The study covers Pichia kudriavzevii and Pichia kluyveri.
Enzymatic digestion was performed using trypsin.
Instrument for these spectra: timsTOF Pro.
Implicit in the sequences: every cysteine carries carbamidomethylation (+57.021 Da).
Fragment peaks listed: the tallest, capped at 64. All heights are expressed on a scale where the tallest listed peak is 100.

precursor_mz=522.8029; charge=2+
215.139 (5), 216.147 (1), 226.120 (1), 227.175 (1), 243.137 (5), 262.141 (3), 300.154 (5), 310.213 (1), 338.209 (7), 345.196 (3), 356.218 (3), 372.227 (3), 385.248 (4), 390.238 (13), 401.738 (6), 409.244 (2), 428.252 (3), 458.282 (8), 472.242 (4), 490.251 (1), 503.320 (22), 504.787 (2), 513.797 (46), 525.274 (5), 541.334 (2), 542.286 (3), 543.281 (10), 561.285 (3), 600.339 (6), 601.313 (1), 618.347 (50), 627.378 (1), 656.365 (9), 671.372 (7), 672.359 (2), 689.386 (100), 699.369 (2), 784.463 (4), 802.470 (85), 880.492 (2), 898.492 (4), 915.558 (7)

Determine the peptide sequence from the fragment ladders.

Precursor neutral mass is 1043.591 Da (m/z 522.8029, charge state 2+).

y ladder as read from the C-terminus, with water plus a proton (19.018) as the base:
y2 262.141: +243.123 = possibly D + K, or R + S (order not shown)
y3 390.238: +128.097 = K
y4 503.320: +113.082 = L/I
y5 618.347: +115.027 = D
y6 689.386: +71.039 = A
y7 802.470: +113.084 = L/I
y8 915.558: +113.088 = L/I
The whole peptide (MH+) lies 129.04 above the last y ion, matching E

We read the b series from the N-terminus, starting from a proton (1.007):
b2 243.137: +242.130 = possibly E + L/I, or K + N (order not shown)
b3 356.218: +113.081 = L/I
b? 542.286: +186.068 = possibly W, or A + D, or E + G (order not shown)
b? 898.492: +356.206 = a gap of unknown composition
Delta (MH+ - H2O - last b): 128.10 = K

Given the precursor mass, the b ion at 898.492 and the y ion at 262.141 break bonds that are 115.03 apart: D

The matched peptide reads ELLADIKDK and has a calculated mass of 1043.586 Da. Note that the steps do not separate L from I.

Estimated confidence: 0.99
Assignments:
y2: 262.14
y3: 390.24
y4: 503.32
y5: 618.35
y6: 689.39
y6^2: 345.20
y7: 802.47
y7^2: 401.74
y8: 915.56
y8^2: 458.28
b2: 243.14
b3: 356.22
b5: 542.29
b8: 898.49
y3-H2O: 372.23
y5-H2O: 600.34
y6-H2O: 671.37
y6-NH3: 672.36
y7-H2O: 784.46
b3-H2O: 338.21
b4-H2O: 409.24
b8-H2O: 880.49
a2: 215.14
p-H2O^2: 513.80
internal LL: 227.18
internal LAD: 300.15
internal ADIK: 428.25
internal DIKD: 472.24